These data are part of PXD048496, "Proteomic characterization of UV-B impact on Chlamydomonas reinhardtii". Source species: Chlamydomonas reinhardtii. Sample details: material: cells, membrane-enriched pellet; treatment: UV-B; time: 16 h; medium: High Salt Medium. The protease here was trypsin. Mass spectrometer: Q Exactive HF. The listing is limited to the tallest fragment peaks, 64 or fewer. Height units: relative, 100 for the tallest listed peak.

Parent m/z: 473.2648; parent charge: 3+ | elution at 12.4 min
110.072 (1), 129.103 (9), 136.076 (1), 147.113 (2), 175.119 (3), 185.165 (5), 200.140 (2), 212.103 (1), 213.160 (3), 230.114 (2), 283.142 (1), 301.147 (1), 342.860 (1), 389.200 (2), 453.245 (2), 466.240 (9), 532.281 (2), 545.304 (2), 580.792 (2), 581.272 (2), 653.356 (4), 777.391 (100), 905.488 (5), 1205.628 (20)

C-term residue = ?
The residue is arginine (R).

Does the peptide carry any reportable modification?
Modifications to report: none.

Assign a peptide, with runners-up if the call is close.
1. IVAASAKPVDYQR	99%

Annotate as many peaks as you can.
- 136.076: imm. Y
- 175.119: y1
- 185.165: a2
- 200.140: internal-AK
- 212.103: internal-AAS-H2O
- 213.160: b2
- 230.114: internal-AAS
- 389.200: y6 2+
- 453.245: y7 2+
- 466.240: y3
- 532.281: y9 2+
- 581.272: y4
- 777.391: y6
- 905.488: y7
- 1205.628: y11

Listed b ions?
b2.

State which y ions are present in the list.
y1, y3, y4, y6, y7, y9 and y11.

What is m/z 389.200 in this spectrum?
What appears at m/z 389.200 is y6 2+, namely the last 6 residues (PVDYQR), charge 2+.